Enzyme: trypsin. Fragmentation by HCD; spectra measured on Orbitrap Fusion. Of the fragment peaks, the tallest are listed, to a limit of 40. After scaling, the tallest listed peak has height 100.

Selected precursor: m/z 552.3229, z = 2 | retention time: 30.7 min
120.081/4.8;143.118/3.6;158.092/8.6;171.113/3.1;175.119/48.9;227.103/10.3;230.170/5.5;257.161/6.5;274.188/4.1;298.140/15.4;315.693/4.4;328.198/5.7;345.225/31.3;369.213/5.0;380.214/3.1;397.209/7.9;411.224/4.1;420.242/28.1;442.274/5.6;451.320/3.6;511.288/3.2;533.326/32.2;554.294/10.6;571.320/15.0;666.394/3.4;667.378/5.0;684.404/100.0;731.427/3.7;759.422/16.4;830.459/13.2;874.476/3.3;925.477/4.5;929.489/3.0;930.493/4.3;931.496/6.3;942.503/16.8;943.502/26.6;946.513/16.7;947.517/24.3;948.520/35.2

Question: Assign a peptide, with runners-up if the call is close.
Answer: [TMTpro]-DLPEAVR
How sure: 98%

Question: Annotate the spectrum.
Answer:
143.118,int AV-CO
158.092,y1-NH3
171.113,int AV
175.119,y1
227.103,int PE
257.161,y2-NH3
274.188,y2
298.140,int PEA
328.198,y3-NH3
345.225,y3
397.209,int PEAV
411.224,int LPEA
420.242,b1
533.326,b2
554.294,y5-NH3
571.320,y5
666.394,y6-H2O
667.378,y6-NH3
684.404,y6
731.427,a4
759.422,b4
830.459,b5

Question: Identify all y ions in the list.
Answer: y1, y2, y3, y5 and y6.